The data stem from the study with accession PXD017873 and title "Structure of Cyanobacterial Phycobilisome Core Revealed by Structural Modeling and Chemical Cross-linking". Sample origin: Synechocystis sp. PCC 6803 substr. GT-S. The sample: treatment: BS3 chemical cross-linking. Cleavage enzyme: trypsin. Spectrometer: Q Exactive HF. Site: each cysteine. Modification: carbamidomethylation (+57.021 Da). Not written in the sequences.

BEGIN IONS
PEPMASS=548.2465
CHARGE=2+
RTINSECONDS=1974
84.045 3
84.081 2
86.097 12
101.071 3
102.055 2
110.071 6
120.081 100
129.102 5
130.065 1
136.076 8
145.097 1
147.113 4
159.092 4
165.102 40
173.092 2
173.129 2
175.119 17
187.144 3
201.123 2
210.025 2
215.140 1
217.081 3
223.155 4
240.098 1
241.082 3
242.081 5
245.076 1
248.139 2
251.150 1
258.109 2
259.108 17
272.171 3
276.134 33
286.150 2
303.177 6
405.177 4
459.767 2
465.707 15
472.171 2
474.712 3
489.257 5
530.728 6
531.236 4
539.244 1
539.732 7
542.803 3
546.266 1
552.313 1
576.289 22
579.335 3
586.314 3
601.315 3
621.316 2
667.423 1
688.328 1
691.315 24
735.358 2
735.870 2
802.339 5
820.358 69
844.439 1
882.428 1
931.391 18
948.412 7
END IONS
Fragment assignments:
ion	m/z
y1 +R	175.119
y2 +Q	303.177
y3 +W	489.257
y4 +S	576.289
y5 +D	691.315
y6 +E	820.358
y7 +Q	948.412
y7(2+)	474.712
b2 +FQ	276.134
b3 +E	405.177
y2-NH3	286.150
y7-NH3	931.391
y7-H2O(2+)	465.707
b2-NH3	259.108
a2	248.139
precursor-H2O(2+)	539.244
precursor-NH3(2+)	539.732
ED-CO internal	217.081
QE-H2O internal	240.098
ED internal	245.076
QE internal	258.109
imm(E-H2O)	84.045
imm(Q)	101.071
imm(E)	102.055
imm(F)	120.081
imm(W)	159.092
Possible peptides:
1. FQEDSWQR 0.99
Modifications: none
Formula: C48H66N14O16
Calculated mass: 1094.4781 Da
Intensity explained: 71%
Bonds covered: 7 of 7
Protein match: Oxygen-dependent coproporphyrinogen-III oxidase (hemF, P72848)
Protein positions: 48-55
Protein's organism: Synechocystis sp.
Neutral mass: 1094.478 Da
Residues the ladder does not order: none